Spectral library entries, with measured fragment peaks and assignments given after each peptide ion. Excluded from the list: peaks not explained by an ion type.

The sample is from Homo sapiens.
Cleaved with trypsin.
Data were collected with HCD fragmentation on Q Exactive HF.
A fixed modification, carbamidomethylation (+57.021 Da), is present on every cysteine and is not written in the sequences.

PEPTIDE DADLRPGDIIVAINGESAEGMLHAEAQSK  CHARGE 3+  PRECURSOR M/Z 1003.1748
228.136 (152) int IN
234.144 (252) y2
385.693 (129) y7++
433.242 (287) y4
442.241 (160) y8++
477.241 (156) b9++
533.782 (266) b10++
536.261 (282) y10++
562.277 (257) y5
571.290 (141) b5
583.317 (433) b11++
618.832 (292) b12++
619.327 (360) b12++ 13C
633.317 (419) y6
650.323 (121) b6-H2O
679.831 (144) y13++
680.339 (167) y13++ 13C
753.367 (178) y7-NH3
770.375 (521) y7
829.859 (126) y16++
840.395 (573) b8
883.448 (339) y8
953.469 (660) b9
1066.548 (999) b10
1071.527 (650) y10
1165.626 (533) b11
1200.571 (301) y11
1201.580 (349) y11 13C
1236.658 (899) b12
1271.600 (320) y12
1349.725 (419) b13
1358.648 (498) y13
1544.699 (315) y15
1658.723 (512) y16
Certainty: secure, 99%

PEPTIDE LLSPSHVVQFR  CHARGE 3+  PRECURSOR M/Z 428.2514
101.072 (181) Imm-Q
110.072 (611) Imm-H
120.081 (847) Imm-F
158.095 (130) y1-NH3
175.120 (567) y1
199.182 (999) a2
227.177 (283) b2
322.185 (114) y2
393.226 (518) y6++
409.187 (81) int SPSH
436.743 (216) y7++
450.252 (183) y3
476.264 (105) y8-H2O++
485.267 (483) y8++
528.787 (506) y9++
549.317 (654) y4
576.324 (75) y10-H2O++
631.352 (178) y5-NH3
648.383 (623) y5
785.440 (220) y6
872.480 (323) y7
969.536 (82) y8
Certainty: secure, 99%

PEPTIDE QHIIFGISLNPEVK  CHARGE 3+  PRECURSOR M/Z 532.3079
110.072 (88) Imm-H
120.082 (999) Imm-F
129.103 (171) y1-H2O
130.087 (91) y1-NH3
143.117 (104) int GI-CO
147.113 (151) y1
171.113 (39) int GI
173.129 (244) int IS-CO
183.114 (49) int IS-H2O
199.110 (36) int PE-CO
201.125 (126) int IS
205.098 (147) int FG
212.103 (80) int NP
227.104 (155) int PE
228.133 (36) y4-NH3++
240.136 (38) int GIS-H2O
246.183 (178) y2
248.115 (72) b2-H2O
249.099 (153) b2-NH3
258.147 (44) int GIS
266.125 (176) b2
315.166 (42) int SLN
318.182 (249) int IFG
326.172 (114) int PEV
341.149 (69) int NPE
357.216 (38) y3-H2O
361.198 (67) b3-H2O
362.185 (152) b3-NH3
375.217 (55) y3
379.212 (229) b3
454.268 (37) y4-H2O
472.280 (458) y4
474.278 (80) b4-H2O
475.271 (94) b4-NH3
492.294 (81) b4
569.292 (71) y5-NH3
586.324 (316) y5
639.360 (51) b5
678.378 (95) b6-H2O
679.361 (77) b6-NH3
696.384 (332) b6
699.405 (131) y6
786.439 (495) y7
878.492 (47) b8-H2O
Certainty: secure, 99%

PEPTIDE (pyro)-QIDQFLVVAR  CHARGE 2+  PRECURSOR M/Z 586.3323
84.045 (76) a1
86.097 (999) Imm-L/I
88.041 (41) Imm-D
101.072 (60) Imm-Q
120.082 (312) Imm-F
158.094 (31) y1-NH3
175.120 (163) y1
197.129 (69) a2
246.154 (38) y2
270.183 (33) int VVA
345.229 (119) y3
357.180 (55) int IDQ
444.298 (107) y4
468.208 (55) b4
557.382 (110) y5
615.288 (59) b5
704.443 (100) y6
832.495 (31) y7
Certainty: secure, 99%

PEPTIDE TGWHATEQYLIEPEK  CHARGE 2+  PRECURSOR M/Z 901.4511
129.103 (218) y1-H2O
130.087 (108) y1-NH3
136.076 (134) Imm-Y
147.114 (220) y1
159.093 (216) Imm-W
199.108 (88) int EP-CO
209.102 (114) int HA
227.103 (159) int EP
258.145 (88) y2-H2O
276.157 (115) y2
355.195 (86) y3-H2O
373.210 (999) y3
454.223 (179) a4
482.216 (257) b4
484.243 (306) y4-H2O
502.254 (219) y4
553.253 (237) b5
594.278 (47) b10++
615.330 (117) y5
636.300 (55) b6-H2O
654.295 (88) b6
706.333 (58) b12-H2O++
720.358 (64) y12-H2O++
755.363 (58) b13-NH3++
765.329 (49) b7-H2O
783.344 (95) b7
822.398 (75) y13++
874.447 (54) y7-NH3
892.932 (198) precursor-NH3++
893.386 (190) b8-H2O
911.411 (161) b8
1019.526 (72) y8
1074.472 (241) b9
1148.564 (74) y9
1187.544 (223) b10
1249.637 (218) y10
1320.658 (242) y11
Certainty: secure, 99%